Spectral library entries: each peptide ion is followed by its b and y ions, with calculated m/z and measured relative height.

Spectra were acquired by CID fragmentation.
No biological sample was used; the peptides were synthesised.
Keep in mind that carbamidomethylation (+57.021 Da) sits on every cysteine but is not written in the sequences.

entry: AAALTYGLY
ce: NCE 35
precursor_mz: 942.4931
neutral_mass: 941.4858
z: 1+
masses: [428.250,515.250,591.314,616.298,648.335,729.382,761.419,800.419]
heights: [8.1,8.1,17.7,14.5,25.8,4.8,100.0,4.8]
assignment: ["b5","y4","b6","y5","b7","y6","b8","y7"]

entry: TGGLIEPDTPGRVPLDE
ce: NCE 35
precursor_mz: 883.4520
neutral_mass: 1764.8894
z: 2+
masses: [329.182,442.266,473.224,571.309,572.293,598.301,662.823,695.870,719.365,728.394,752.412,783.388,785.415,804.417,809.925,983.516,1098.543,1194.611,1195.595,1293.680,1324.638,1437.722]
heights: [5.0,8.0,22.0,16.0,8.0,3.0,1.0,2.0,3.0,1.0,9.0,4.0,1.0,4.0,17.0,11.0,2.0,10.0,100.0,45.0,32.0,6.0]
assignment: ["b4","b5","y4","b6","y5","y11++","y12++","b14++","y13++","y6","b15++","b8","y7","y15++","b16++","y9","y10","b12","y11","b13","y12","y13"]

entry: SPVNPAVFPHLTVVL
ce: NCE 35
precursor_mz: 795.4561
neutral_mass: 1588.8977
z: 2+
masses: [284.160,398.203,431.286,495.256,512.813,523.775,544.370,548.332,566.293,580.317,596.858,630.840,653.880,665.362,680.375,681.429,703.414,729.909,751.940,778.482,812.430,909.483,925.551,1024.619,1046.542,1095.656,1159.626,1192.709,1260.674,1306.752,1359.742]
heights: [4.0,16.0,2.0,2.0,2.0,5.0,1.0,3.0,7.0,12.0,7.0,16.0,8.0,35.0,66.0,18.0,5.0,100.0,13.0,35.0,8.0,2.0,42.0,7.0,3.0,3.0,5.0,42.0,3.0,10.0,4.0]
assignment: ["b3","b4","y4","b5","y9++","b10++","y5","y10++","b6","b11++","y11++","b12++","y12++","b7","b13++","y6","y13++","b14++","y14++","y7","b8","b9","y8","y9","b10","y10","b11","y11","b12","y12","b13"]

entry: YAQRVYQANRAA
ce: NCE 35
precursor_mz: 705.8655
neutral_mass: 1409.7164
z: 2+
masses: [235.108,317.193,363.166,397.201,431.236,446.735,455.233,490.751,502.273,519.267,524.786,547.773,588.815,618.336,624.334,625.823,630.332,661.342,781.399,793.395,892.464,909.458,980.495,1094.538]
heights: [3.0,2.0,3.0,2.0,9.0,1.0,1.0,2.0,25.0,19.0,6.0,2.0,8.0,16.0,6.0,100.0,20.0,25.0,21.0,44.0,43.0,26.0,19.0,13.0]
assignment: ["b2","y3","b3","y7++","y4","y8++","b7++","b8++","y5","b4","y9++","b9++","y10++","b5","y11++","b10++","y6","b11++","b6","y7","y8","b7","b8","b9"]

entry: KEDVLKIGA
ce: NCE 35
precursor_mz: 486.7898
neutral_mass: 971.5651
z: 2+
masses: [147.076,258.145,260.160,293.166,357.213,358.221,373.172,388.255,413.755,422.742,442.266,472.240,501.340,585.324,600.408,713.419,715.435,826.503,844.477]
heights: [9.0,17.0,29.0,1.0,8.0,4.0,36.0,41.0,68.0,4.0,37.0,25.0,42.0,46.0,48.0,79.0,87.0,31.0,100.0]
assignment: ["y2","b2","y3","b5++","b6++","y7++","b3","y4","b7++","y8++","b8++","b4","y5","b5","y6","b6","y7","b7","y8"]

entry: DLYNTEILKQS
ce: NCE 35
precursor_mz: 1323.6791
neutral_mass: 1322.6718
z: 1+
masses: [475.287,506.225,588.372,607.272,717.414,736.315,818.462,849.399,932.505,962.483,1090.578,1095.568,1208.652,1218.636]
heights: [5.0,1.0,6.0,3.0,7.0,10.0,3.0,21.0,4.0,23.0,5.0,5.0,14.0,100.0]
assignment: ["y4","b4","y5","b5","y6","b6","y7","b7","y8","b8","b9","y9","y10","b10"]